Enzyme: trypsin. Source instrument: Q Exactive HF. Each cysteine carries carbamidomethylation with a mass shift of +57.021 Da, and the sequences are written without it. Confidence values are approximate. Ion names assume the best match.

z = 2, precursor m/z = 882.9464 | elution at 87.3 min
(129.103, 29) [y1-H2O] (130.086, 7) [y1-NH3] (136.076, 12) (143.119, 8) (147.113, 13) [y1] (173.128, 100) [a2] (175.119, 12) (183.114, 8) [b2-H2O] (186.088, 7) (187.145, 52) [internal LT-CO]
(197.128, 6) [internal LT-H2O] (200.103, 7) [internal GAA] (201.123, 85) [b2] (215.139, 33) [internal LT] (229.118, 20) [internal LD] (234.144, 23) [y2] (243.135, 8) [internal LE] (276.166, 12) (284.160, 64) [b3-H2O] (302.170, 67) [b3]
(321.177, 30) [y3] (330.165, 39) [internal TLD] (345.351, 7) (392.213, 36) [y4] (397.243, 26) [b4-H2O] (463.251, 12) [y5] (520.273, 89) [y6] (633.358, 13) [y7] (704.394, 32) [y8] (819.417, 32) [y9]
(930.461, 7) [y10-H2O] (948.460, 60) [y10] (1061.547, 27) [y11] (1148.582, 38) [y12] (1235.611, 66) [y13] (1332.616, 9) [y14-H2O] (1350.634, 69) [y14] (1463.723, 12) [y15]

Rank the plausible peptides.
SLTLDSSLEDAIGAASSK, probability 99%

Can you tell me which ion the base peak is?
m/z 173.128 is assigned as a2, that is, the first 2 residues (SL), charge 1+, minus CO.